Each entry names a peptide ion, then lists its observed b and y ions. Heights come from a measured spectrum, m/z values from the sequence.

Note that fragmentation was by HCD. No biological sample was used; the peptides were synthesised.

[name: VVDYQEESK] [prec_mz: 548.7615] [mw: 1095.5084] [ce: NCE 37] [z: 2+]
m/e,I,ion
997.447,23,y8
898.379,100,y7
783.352,41,y6
620.289,20,y5
499.227,1,y8^2
492.230,49,y4
477.234,1,b4
392.180,2,y6^2
363.187,39,y3
314.171,26,b3
310.648,1,y5^2
234.145,60,y2
199.144,77,b2
147.113,15,y1

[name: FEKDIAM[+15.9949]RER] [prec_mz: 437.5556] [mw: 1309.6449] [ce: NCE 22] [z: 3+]
m/e,I,ion
633.324,1,b5
582.296,31,y9^2
568.774,3,b9^2
520.240,13,b4
517.774,100,y8^2
504.253,1,b8^2
453.727,24,y7^2
405.213,1,b3
396.213,34,y6^2
339.671,1,y5^2
304.162,1,y2
304.153,1,y4^2
277.118,18,b2
175.119,3,y1

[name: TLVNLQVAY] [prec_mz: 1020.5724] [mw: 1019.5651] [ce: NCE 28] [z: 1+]
m/e,I,ion
839.499,17,b8
806.441,1,y7
768.461,50,b7
669.393,62,b6
593.329,7,y5
541.334,100,b5
480.245,23,y4
428.250,63,b4
352.187,6,y3
314.207,26,b3
253.118,8,y2
215.139,38,b2
182.081,7,y1

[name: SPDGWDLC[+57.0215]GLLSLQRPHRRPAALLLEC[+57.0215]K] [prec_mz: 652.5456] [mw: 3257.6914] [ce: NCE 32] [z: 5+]
m/e,I,ion
906.167,7,y23^3
867.825,6,y22^3
830.130,14,y21^3
781.403,2,b20^3
776.786,18,y20^3
757.779,3,y19^3
720.085,8,y18^3
682.390,10,y17^3
662.354,2,y5
658.247,6,b6
653.379,100,y16^3
543.220,2,b5
357.140,2,b4
307.143,12,y2
300.119,4,b3
185.092,11,b2
147.113,7,y1

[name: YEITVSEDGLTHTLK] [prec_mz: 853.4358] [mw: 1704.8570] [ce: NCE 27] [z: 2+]
m/e,I,ion
1559.759,2,b14
1446.675,2,b13
1413.758,15,y13
1345.627,2,b12
1300.674,44,y12
1199.627,34,y11
1100.558,100,y10
1013.526,17,y9
994.436,1,b9
937.415,2,b8
884.484,15,y8
771.904,5,y14^2
769.457,16,y7
712.435,1,y6
707.383,32,y13^2
693.345,2,b6
650.841,18,y12^2
606.313,6,b5
600.317,4,y11^2
599.351,7,y5
550.783,4,y10^2
507.245,14,b4
498.303,8,y4
406.197,15,b3
361.245,5,y3
293.113,61,b2
260.197,4,y2
147.113,4,y1

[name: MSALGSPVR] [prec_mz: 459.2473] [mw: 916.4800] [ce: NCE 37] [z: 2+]
m/e,I,ion
786.447,44,y8
699.415,49,y7
628.378,46,y6
515.294,100,y5
458.272,12,y4
371.240,11,y3
290.117,12,b3
219.080,21,b2
175.119,61,y1